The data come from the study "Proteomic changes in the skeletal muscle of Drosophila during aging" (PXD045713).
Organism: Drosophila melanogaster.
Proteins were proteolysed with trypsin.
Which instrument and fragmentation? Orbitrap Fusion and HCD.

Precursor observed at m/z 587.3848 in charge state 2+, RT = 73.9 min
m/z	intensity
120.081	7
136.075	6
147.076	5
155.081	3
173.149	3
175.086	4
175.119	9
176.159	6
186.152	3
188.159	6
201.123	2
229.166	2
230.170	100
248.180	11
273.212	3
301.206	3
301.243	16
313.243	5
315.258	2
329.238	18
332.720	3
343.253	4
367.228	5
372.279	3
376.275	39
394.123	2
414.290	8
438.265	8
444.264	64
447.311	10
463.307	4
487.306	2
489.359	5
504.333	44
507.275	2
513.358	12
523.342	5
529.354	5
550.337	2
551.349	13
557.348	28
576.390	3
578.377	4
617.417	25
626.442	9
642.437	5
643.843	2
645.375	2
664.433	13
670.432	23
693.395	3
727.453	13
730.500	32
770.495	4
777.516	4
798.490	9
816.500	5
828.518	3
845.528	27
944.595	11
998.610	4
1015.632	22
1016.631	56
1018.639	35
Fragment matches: y1 +K(tmt) = 376.28, y2 +A = 447.31, y3 +G = 504.33, y4 +L = 617.42, y5 +L = 730.50, y6 +D = 845.53, b1 +(tmt)-V = 329.24, b2 +D = 444.26, b3 +L = 557.35, b4 +L = 670.43, b5 +G = 727.45, b6 +A = 798.49, y3-NH3 = 487.31, a1 = 301.24, a3 = 529.35, a4 = 642.44, a6 = 770.50, p-H2O^2 = 578.38, cleaved tag = 230.17
Call: (tmt)-VDLLGAK(tmt)
Chance of being right: 0.99
Modifications: a TMT 6/10/11-plex tag on the N-terminus and a TMT 6/10/11-plex tag on K7; Molecular formula: C48[13C]8H98N10[15N]2O14; Theoretical neutral mass: 1172.7535 Da; Error: +1.4 ppm; Share of listed intensity explained: 59%; From protein: Mitochondrial ribosome-associated GTPase 1 (CG17141, Q9VCU5); Organism: Drosophila melanogaster